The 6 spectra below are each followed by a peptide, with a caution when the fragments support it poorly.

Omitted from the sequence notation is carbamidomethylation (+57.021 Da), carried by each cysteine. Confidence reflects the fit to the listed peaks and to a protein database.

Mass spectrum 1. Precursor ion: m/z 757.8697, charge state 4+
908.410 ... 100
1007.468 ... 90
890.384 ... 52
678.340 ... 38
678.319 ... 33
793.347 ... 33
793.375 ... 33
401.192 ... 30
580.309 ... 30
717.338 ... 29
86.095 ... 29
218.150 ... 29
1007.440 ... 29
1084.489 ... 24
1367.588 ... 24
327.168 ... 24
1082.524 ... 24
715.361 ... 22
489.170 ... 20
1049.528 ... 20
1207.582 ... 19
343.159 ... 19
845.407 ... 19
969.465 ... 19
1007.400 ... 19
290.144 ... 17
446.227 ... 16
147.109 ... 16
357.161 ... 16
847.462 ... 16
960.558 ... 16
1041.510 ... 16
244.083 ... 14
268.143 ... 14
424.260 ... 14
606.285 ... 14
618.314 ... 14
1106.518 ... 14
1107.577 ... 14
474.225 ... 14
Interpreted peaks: [(290.144, "y2+"), (678.319, "y6+"), (793.347, "y7+"), (1007.440, "y9+"), (1106.518, "y10+"), (1367.588, "y12+"), (327.168, "b4-H2O+"), (845.407, "b9-H2O+"), (86.095, "immonium L/I")]
Candidate peptides: {"GTSVFSGQVGELVASELCTVVDDGTMVDR": "good, 90%"}
PTMs: only the fixed ones
Formula: C126H206N34O48S2
Bonds covered: 6 of 28

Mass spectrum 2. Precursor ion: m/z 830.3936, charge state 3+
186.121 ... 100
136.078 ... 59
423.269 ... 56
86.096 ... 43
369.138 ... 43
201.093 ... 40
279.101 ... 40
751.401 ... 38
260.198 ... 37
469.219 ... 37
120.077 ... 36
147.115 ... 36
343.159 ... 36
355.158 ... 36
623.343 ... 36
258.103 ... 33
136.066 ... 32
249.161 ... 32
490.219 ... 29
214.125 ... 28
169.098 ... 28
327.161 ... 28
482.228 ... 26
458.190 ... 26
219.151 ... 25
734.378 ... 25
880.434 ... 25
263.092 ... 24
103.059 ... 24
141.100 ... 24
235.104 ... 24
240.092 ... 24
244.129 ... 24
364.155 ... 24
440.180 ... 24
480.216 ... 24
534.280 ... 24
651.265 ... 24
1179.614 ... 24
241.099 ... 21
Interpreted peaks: [(147.115, "y1+"), (260.198, "y2+"), (423.269, "y3+"), (623.343, "y5+"), (751.401, "y6+"), (880.434, "y7+"), (343.159, "b3+"), (734.378, "y6-NH3+"), (186.121, "a2+"), (244.129, "int(GSV)"), (458.190, "int(EEQA)"), (86.096, "immonium L/I"), (136.078, "immonium Y")]
Candidate peptides: {"NVEGSVYDFVAEGIEEQAEYLK": "good, 90%"}
PTMs: none
Formula: C111H165N25O40
Bonds covered: 7 of 21

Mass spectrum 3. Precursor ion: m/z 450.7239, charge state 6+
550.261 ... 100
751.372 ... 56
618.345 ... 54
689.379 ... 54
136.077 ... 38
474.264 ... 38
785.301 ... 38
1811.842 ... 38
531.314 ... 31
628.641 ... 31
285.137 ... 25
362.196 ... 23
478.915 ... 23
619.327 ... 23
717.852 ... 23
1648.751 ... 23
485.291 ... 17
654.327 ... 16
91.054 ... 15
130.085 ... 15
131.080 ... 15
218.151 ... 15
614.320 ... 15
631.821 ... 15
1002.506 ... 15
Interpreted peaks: [(218.151, "y2+"), (531.314, "y5+"), (618.345, "y6+"), (689.379, "y7+"), (485.291, "b4+"), (614.320, "b5+"), (751.372, "b6+"), (631.821, "b11++"), (717.852, "b13++"), (1648.751, "b15+"), (550.261, "b15+++"), (1811.842, "b16+"), (130.085, "y1-NH3+"), (136.077, "immonium Y")]
Candidate peptides: {"RKAEEHISSSHGDVDYAQASAELAK": "good, 90%"}
PTMs: none
Formula: C113H179N35O42
Bonds covered: 11 of 24

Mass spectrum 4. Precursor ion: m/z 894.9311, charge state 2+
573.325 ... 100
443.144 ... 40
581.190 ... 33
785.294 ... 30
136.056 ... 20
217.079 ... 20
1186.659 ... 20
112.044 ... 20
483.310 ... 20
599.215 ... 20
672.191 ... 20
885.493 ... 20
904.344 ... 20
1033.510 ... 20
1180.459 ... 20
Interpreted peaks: [(573.325, "y5+"), (885.493, "y8+"), (1186.659, "y11+"), (443.144, "b4+"), (904.344, "b8+"), (672.191, "b6-H2O+")]
Candidate peptides: {"[Gln->pyro-Glu]-QDESCSLTQALPSELK": "good, 90%"}
PTMs: cyclisation to pyroglutamate on the N-terminus
Formula: C74H121N19O30S
Bonds covered: 4 of 15

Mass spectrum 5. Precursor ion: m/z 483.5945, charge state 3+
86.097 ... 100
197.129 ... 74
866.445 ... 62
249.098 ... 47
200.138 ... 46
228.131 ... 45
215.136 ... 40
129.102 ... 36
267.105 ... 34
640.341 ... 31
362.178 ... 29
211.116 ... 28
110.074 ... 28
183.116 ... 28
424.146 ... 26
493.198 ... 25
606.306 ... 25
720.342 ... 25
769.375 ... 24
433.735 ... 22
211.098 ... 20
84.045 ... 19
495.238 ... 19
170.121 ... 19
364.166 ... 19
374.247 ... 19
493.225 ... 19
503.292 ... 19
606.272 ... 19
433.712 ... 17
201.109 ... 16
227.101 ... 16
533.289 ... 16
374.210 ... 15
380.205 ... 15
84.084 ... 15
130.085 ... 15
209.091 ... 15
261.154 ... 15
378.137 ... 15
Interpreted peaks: [(261.154, "y2+"), (374.247, "y3+"), (503.292, "y4+"), (640.341, "y5+"), (769.375, "y6+"), (866.445, "y7+"), (129.102, "y1-H2O+"), (130.085, "y1-NH3+"), (215.136, "a2+"), (364.166, "int(PEH)"), (84.045, "immonium E-H2O"), (86.097, "immonium L/I"), (110.074, "immonium H")]
Candidate peptides: {"EILNLPEHELNK": "firm, 99%"}
PTMs: none
Formula: C64H105N17O21
Bonds covered: 6 of 11

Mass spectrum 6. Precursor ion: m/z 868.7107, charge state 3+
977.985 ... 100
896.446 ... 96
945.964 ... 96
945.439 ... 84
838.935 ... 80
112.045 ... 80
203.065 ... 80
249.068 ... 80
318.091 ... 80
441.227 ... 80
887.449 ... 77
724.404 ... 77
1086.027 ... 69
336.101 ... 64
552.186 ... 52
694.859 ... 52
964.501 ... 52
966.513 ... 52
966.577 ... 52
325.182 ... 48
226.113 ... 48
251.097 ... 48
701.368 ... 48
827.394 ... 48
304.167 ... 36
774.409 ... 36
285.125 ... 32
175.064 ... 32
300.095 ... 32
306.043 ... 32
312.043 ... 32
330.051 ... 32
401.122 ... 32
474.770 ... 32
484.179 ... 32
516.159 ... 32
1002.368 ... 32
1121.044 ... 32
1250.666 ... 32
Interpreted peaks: [(249.068, "y2+"), (336.101, "y3+"), (552.186, "y5+"), (441.227, "b3+"), (694.859, "b12++"), (945.439, "b17++"), (318.091, "y3-H2O+"), (966.513, "b9-H3PO4+"), (774.409, "b15-H3PO4++"), (838.935, "b16-H3PO4++"), (896.446, "b17-H3PO4++"), (977.985, "b18-H3PO4++"), (1086.027, "b20-H3PO4++"), (203.065, "int(DS)")]
Candidate peptides: {"RFHTLS[Phospho]GGKPQVEGAEDYTDSDD": "fair, 65%", "RFHT[Phospho]LSGGKPQVEGAEDYTDSDD": "speculative, 25%"}

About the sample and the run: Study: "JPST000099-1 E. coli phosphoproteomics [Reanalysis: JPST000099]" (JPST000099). Species: Escherichia coli. For digestion, trypsin was used. The peptides were measured on TripleTOF 5600.